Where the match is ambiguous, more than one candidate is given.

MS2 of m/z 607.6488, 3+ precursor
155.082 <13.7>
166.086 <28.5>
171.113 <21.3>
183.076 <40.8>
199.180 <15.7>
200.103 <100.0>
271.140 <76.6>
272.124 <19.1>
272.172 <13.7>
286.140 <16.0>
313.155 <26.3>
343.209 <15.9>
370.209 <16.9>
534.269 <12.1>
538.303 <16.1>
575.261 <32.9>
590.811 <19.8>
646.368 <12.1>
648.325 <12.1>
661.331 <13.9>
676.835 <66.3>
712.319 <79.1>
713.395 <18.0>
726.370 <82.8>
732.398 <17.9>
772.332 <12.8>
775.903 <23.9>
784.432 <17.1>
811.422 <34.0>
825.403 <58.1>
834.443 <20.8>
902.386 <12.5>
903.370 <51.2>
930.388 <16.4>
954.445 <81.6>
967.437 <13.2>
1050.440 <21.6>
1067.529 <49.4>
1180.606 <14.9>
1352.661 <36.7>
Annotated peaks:
ion	m/z
y2+ +PR	272.172
y3+ +A	343.209
y5+ +CE	575.261
y6+ +H	712.319
y7+ +L	825.403
y8+ +E	954.445
y9+ +L	1067.529
y9++	534.269
y10+ +L	1180.606
y10++	590.811
y11++ +D	648.325
y12+ +G	1352.661
y12++	676.835
y13++ +V	726.370
y14++ +V	775.903
y15++ +A	811.422
b2+ +AQ	200.103
b3+ +A	271.140
b4+ +V	370.209
b2-NH3+	183.076
int. AV	171.113
int. VGD	272.124
int. GDL	286.140
Putative peptide: AQAVVGDLLELHCEAPR (very high, 99%)
Error: -0.3 ppm; Share of listed intensity explained: 74%; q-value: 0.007; Species: Homo sapiens; Measured neutral mass: 1819.925 Da; Stretches of unproven order: A1-Q2, C13-E14, P16-R17

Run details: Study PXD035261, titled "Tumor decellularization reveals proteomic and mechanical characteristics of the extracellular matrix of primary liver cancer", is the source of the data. organism=Homo sapiens. The digestion used trypsin. Spectra from Orbitrap Fusion Lumos, fragmentation method HCD.